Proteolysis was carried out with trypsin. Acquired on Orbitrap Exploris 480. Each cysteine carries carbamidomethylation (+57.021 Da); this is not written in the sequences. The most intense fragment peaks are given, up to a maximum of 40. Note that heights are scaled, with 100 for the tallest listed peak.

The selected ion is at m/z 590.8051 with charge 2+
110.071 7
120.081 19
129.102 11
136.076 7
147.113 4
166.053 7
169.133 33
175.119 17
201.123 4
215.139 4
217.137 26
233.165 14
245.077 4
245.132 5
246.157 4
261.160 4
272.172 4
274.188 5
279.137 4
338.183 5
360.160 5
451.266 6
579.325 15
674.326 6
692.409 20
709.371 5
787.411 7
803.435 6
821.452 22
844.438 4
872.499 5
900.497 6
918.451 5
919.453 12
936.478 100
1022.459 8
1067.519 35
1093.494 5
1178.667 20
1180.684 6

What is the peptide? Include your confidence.
LMDELQIYR
Conf.: 0.99
Alternative assignments: none

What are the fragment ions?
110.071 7 none
120.081 19 none
129.102 11 none
136.076 7 imm(Y)
147.113 4 none
166.053 7 none
169.133 33 none
175.119 17 y1
201.123 4 none
215.139 4 none
217.137 26 a2
233.165 14 none
245.077 4 int(DE)
245.132 5 b2
246.157 4 none
261.160 4 none
272.172 4 none
274.188 5 none
279.137 4 none
338.183 5 y2
360.160 5 b3
451.266 6 y3
579.325 15 y4
674.326 6 none
692.409 20 y5
709.371 5 none
787.411 7 none
803.435 6 y6-H2O
821.452 22 y6
844.438 4 none
872.499 5 none
900.497 6 none
918.451 5 none
919.453 12 y7-NH3
936.478 100 y7
1022.459 8 none
1067.519 35 y8
1093.494 5 none
1178.667 20 none
1180.684 6 none

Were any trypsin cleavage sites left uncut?
Missed sites: 0.